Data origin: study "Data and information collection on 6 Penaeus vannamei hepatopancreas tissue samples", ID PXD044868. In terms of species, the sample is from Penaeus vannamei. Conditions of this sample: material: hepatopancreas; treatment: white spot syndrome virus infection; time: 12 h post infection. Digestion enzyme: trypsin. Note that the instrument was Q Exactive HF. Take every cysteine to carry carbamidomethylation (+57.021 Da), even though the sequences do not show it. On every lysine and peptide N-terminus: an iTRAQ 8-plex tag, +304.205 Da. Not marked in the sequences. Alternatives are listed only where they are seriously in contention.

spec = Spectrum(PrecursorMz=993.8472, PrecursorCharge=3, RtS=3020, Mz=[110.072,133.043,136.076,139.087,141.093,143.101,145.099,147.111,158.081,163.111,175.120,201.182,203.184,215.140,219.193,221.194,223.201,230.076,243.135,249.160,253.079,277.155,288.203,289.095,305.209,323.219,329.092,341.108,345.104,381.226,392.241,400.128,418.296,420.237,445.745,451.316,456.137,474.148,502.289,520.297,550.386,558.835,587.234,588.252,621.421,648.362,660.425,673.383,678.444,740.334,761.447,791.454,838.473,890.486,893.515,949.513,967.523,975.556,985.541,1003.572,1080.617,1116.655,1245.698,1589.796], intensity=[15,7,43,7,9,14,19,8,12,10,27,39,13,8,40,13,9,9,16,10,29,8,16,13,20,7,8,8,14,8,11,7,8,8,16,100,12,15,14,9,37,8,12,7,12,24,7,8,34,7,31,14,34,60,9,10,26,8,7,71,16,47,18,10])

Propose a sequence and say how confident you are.
1) SQQIEIIENDDFYLECGAVK, probability 99%

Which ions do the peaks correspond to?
{"y1 +K": 451.32, "y2 +V": 550.39, "y3 +A": 621.42, "y4 +G": 678.44, "y5 +C": 838.47, "y6 +E": 967.52, "b1 +S": 392.24, "b2 +Q": 520.30, "b3 +Q": 648.36, "b4 +I": 761.45, "b5 +E": 890.49, "b6 +I": 1003.57, "b7 +I": 1116.66, "b8 +E": 1245.70, "b11 +NDD": 1589.80, "y6-H2O": 949.51, "b2-H2O": 502.29, "int(IE-CO)": 215.14, "int(ND)": 230.08, "int(IE)": 243.14, "int(YL-CO)": 249.16, "int(YL)": 277.16, "int(CGA)": 289.10, "int(NDD)": 345.10, "int(ENDD)": 474.15, "imm(C(cam))": 133.04, "imm(Y)": 136.08}